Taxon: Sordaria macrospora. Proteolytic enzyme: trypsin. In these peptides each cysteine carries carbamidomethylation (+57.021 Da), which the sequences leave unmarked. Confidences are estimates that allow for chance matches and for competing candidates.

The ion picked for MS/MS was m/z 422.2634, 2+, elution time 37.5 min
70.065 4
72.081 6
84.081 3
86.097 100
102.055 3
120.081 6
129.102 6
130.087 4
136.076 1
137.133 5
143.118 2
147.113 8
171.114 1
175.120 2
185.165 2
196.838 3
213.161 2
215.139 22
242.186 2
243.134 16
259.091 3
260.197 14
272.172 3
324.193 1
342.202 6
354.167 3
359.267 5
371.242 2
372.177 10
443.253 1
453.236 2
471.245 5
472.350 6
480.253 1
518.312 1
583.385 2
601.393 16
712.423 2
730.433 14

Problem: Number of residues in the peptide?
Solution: Residue count: 7.

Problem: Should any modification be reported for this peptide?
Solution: None to report.

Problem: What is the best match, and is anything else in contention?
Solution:
1. IEELVLK [0.99]

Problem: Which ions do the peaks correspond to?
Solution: immonium V at 72.081, immonium K-NH3 at 84.081, immonium L/I at 86.097, immonium E at 102.055, y1-H2O+ at 129.102, y1-NH3+ at 130.087, y1+ at 147.113, int(LV-CO) at 185.165, int(LV) at 213.161, a2+ at 215.139, y2-H2O+ at 242.186, b2+ at 243.134, int(EE) at 259.091, y2+ at 260.197, int(ELV-H2O) at 324.193, int(ELV) at 342.202, b3-H2O+ at 354.167, y3+ at 359.267, b3+ at 372.177, int(EELV) at 471.245, y4+ at 472.350, y5-H2O+ at 583.385, y5+ at 601.393, y6-H2O+ at 712.423, y6+ at 730.433

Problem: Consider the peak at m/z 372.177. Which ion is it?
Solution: m/z 372.177 is identified as b3+, representing the first 3 residues (IEE), charge 1+.